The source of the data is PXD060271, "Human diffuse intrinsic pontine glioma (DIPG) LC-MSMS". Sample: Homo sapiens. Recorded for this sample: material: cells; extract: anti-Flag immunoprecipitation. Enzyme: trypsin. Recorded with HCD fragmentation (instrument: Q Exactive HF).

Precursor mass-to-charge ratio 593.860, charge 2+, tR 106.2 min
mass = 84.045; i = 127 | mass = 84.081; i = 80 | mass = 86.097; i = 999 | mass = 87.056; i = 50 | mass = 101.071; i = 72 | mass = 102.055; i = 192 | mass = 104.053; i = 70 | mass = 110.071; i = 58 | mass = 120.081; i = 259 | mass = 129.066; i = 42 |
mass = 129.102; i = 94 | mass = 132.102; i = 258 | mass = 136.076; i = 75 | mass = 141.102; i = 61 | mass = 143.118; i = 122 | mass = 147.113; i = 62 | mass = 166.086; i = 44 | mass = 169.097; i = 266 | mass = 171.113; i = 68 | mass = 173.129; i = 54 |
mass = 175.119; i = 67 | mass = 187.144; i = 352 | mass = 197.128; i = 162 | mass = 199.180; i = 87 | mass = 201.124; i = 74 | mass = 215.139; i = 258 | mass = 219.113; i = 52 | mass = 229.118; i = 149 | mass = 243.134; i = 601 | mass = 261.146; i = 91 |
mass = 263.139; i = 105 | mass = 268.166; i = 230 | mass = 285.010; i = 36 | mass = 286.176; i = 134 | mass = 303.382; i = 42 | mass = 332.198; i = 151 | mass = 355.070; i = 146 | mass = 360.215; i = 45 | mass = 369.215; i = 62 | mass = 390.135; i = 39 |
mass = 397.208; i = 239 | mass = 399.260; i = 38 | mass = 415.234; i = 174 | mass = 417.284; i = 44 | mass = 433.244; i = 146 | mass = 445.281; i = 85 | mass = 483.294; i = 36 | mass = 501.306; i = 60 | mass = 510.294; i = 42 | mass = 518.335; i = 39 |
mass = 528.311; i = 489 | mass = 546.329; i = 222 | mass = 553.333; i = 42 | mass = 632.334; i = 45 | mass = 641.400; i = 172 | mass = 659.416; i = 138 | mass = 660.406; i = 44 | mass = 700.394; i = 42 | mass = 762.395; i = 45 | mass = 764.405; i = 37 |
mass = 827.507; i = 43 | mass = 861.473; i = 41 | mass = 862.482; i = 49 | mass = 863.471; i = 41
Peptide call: TLAFLIPAVEL (secure, 99%)
Modified residues: none; Calculated monoisotopic mass: 1185.7009 Da; Matched intensity: 78%; Protein: ATP-dependent RNA helicase DDX18 (DDX18, Q9NVP1); Organism: Homo sapiens; Measured neutral mass: 1185.705 Da; Order taken from the database: T1-L2, P7-A8
Fragment annotation: y1 (132.102) | y2 (261.146) | y3 (360.215) | y5 (528.311) | b2 (215.139) | b3 (286.176) | b4 (433.244) | b5 (546.329) | b6 (659.416) | b8 (827.507) | y2-H2O (243.134) | y5-H2O (510.294) | b2-H2O (197.128) | b3-H2O (268.166) | b4-H2O (415.234) | b6-H2O (641.400) | a2 (187.144) | a5 (518.335) | int(PA-CO) (141.102) | int(AV-CO) (143.118) | int(PA) (169.097) | int(AV) (171.113) | int(VE-CO) (201.124) | int(AF) (219.113) | int(VE) (229.118) | int(LAF) (332.198) | int(PAVE) (397.208) | int(LAFL) (445.281) | immonium E-H2O (84.045) | immonium L/I (86.097) | immonium E (102.055) | immonium F (120.081)